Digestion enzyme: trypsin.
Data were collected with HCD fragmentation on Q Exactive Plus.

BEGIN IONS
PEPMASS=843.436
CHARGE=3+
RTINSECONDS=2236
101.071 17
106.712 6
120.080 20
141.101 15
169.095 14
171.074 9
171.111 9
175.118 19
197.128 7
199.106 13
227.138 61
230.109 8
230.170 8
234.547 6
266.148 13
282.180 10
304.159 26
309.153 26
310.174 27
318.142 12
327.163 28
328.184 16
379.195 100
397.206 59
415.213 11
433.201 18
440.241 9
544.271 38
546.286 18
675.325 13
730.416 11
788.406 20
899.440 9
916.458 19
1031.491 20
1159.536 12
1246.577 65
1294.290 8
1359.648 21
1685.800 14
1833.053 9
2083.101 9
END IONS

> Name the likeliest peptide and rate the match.
1. (+42.01)-ALTSFLPAPTQLSQDQLELEER (very high, 99%)

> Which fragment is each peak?
ion	m/z
y10	1246.577
b2	227.138
b4-H2O	397.206
b5-H2O	544.271
int PTQ	327.163
b3-H2O	310.174
int PTQ-H2O	309.153
y2	304.159
y11	1359.648
y8	1031.491
imm F	120.080
y6	788.406
y7	916.458
y1	175.118
y3	433.201
y4	546.286
imm Q	101.071
b3	328.184
int PA-CO	141.101
int PA	169.095
y14	1685.800
int PT	199.106
int PAP	266.148
y5	675.325
y9	1159.536
b4	415.213
int LPA	282.180
int PT-CO	171.111
y7-NH3	899.440

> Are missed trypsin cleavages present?
No.

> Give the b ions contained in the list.
b2, b3 and b4.

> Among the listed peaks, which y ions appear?
y1, y2, y3, y4, y5, y6, y7, y8, y9, y10, y11 and y14.